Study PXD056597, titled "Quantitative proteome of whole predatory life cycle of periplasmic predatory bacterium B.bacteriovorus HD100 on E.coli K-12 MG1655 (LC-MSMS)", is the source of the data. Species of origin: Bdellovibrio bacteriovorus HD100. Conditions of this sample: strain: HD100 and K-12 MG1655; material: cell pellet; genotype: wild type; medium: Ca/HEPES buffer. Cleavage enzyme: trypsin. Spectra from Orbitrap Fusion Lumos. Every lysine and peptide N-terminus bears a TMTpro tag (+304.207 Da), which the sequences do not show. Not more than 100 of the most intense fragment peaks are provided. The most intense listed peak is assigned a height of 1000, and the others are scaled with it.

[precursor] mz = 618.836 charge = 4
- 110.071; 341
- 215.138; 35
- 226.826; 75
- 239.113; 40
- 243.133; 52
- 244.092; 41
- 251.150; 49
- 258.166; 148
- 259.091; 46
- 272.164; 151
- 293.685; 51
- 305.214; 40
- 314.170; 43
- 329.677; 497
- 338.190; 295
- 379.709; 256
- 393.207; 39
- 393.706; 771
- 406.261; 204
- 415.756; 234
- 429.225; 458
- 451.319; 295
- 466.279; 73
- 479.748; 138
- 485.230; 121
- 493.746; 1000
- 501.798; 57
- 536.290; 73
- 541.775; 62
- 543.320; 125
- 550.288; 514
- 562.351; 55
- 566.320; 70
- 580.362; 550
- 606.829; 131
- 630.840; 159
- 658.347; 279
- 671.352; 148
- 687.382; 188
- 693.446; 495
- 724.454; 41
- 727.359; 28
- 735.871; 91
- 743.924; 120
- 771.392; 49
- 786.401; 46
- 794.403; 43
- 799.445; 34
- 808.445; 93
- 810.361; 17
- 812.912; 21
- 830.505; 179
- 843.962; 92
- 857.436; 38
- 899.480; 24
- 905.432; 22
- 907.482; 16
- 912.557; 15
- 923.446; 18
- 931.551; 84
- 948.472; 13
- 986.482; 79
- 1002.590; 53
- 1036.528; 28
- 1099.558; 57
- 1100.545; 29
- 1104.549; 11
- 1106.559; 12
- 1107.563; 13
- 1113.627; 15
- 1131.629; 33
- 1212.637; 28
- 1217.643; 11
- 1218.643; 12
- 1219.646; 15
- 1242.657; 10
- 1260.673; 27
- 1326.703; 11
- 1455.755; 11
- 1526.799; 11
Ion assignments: y1 451.319, y2 580.362, y3 693.446, y4 830.505, y4++ 415.756, y5 931.551, y5++ 466.279, y6 1002.590, y6++ 501.798, y7 1131.629, y7++ 566.320, y8 1260.673, y8++ 630.840, y9++ 687.382, y10++ 743.924, y11++ 808.445, y12++ 843.962, b1 406.261, b2 543.320, b2++ 272.164, b3 658.347, b3++ 329.677, b4 786.401, b4++ 393.706, b5 857.436, b5++ 429.225, b6 986.482, b6++ 493.746, b7 1099.558, b7++ 550.288, b8++ 606.829, b9++ 671.352, b10++ 735.871, b11++ 771.392, y2-H2O 562.351, y7-H2O 1113.627, y8-H2O 1242.657, y11-H2O++ 799.445, y13-NH3++ 899.480, b6-NH3++ 485.230, b7-NH3++ 541.775, b10-NH3++ 727.359, b12-H2O++ 812.912, int EL-CO 215.138, int TH 239.113, int EL 243.133, int DQ 244.092, int HL 251.150, int EE 259.091, int AEL 314.170, imm. H 110.071, intact tag 305.214
What it could be:
- THDQAELIEEATHLEK: almost certain, 99%
Mods: only the fixed ones | Explained intensity: 85% | Bond coverage: 15 of 15 | Protein's organism: Bdellovibrio bacteriovorus | Residues whose order the peaks leave open: none